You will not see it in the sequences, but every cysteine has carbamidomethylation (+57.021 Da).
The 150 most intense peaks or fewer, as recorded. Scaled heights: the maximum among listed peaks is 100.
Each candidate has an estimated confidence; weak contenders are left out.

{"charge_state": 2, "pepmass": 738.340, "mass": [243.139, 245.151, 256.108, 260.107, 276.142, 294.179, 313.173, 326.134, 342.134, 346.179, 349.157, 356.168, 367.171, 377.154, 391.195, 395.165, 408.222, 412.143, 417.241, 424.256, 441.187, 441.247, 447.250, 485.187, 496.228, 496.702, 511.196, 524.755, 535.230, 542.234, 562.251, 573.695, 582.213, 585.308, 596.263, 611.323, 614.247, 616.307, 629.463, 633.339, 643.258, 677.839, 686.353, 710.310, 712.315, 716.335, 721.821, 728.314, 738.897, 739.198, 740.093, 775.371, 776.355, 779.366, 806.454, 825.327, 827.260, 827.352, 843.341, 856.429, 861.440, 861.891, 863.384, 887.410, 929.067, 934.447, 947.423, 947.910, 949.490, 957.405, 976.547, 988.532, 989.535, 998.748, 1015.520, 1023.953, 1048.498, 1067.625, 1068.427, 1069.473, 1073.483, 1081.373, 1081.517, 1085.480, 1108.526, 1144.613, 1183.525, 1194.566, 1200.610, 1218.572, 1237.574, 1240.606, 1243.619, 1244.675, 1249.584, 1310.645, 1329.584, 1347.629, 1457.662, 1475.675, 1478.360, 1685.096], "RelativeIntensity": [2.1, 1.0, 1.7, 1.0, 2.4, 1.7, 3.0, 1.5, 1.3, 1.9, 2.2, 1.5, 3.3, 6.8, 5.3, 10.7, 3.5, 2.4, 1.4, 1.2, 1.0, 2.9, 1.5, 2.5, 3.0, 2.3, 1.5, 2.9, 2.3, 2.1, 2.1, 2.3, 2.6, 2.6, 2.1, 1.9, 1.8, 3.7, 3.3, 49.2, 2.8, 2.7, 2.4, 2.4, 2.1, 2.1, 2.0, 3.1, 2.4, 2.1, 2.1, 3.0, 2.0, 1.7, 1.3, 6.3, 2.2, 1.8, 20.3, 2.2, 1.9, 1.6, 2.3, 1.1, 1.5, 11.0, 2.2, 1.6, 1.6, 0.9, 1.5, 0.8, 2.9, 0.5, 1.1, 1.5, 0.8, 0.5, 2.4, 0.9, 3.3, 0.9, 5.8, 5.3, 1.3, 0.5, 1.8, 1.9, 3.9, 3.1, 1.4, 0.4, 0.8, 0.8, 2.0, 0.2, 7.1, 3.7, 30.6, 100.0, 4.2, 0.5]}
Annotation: 294.179: y2 | 408.222: y3 | 633.339: y5 | 934.447: y7 | 1081.517: y8 | 1218.572: y9 | 395.165: b4 | 542.234: b5 | 728.314: b6 | 843.341: b7 | 1329.584: b11 | 391.195: y3-NH3 | 616.307: y5-NH3 | 377.154: b4-H2O | 710.310: b6-H2O | 825.327: b7-H2O | 367.171: a4 | 1475.675: precursor
Best match: EAGHFWDPQNFK [99%]
PTMs: none
Formula: C69H90N18O19
Matched intensity: 56%
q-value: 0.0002
Protein: Rho guanine nucleotide exchange factor 17 (ARHGEF17, Q96PE2)

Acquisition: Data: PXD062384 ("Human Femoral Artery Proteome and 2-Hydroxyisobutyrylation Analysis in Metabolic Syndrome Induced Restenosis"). Sample from Homo sapiens. Digestion enzyme: trypsin. For these measurements the instrument was timsTOF Pro. The software merged each recognised isotope cluster into one peak at charge 1.